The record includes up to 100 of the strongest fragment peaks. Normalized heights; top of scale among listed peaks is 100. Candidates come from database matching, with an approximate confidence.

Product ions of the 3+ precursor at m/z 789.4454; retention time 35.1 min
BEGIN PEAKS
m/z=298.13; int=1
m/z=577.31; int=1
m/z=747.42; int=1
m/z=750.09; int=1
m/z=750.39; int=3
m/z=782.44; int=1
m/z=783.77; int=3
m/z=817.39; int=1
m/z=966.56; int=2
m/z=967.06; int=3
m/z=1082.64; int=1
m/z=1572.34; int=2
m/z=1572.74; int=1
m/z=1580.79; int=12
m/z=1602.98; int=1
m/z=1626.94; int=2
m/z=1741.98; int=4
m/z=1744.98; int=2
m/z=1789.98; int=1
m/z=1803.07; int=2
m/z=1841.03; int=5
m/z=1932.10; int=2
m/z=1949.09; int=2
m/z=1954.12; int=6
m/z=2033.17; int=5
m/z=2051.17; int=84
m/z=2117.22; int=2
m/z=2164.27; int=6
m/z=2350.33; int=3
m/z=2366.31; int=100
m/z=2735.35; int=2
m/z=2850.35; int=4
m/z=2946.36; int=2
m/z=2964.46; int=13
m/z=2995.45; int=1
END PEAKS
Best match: DSLPLVDTHSKRTLLIKTVET [90%]
Modifications: none; Chemical formula: C104H180N28O34; Monoisotopic mass: 2365.3217 Da; Backbone bonds with an ion: 8 of 20; Protein match: Vimentin (VIM, P08670); Residues: 429-449; Species: Homo sapiens; Observed mass: 2365.314 Da; Order not fixed by the main ion series: D1-S2, T8-L14, K17-T21
Peak assignments: 298.13 b_3-H2O+; 577.31 y_5+; 782.44 b_14++; 783.77 parent-NH3+++; 1082.64 y_19++; 1626.94 y_14+; 1741.98 y_15+; 1789.98 b_16+; 1841.03 y_16+; 1954.12 y_17+; 2033.17 y_18-H2O+; 2051.17 y_18+; 2164.27 y_19+; 2366.31 parent+

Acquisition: Sample organism: Homo sapiens. Recorded for this sample: material: pleural effusion cells; clinical group: epithelioid malignant pleural mesothelioma; extract: HLA class I peptides (W6/32 immunoprecipitation). The peptides went into the measurement without being digested by a protease. Data were collected on Bruker Daltonics timsTOF series.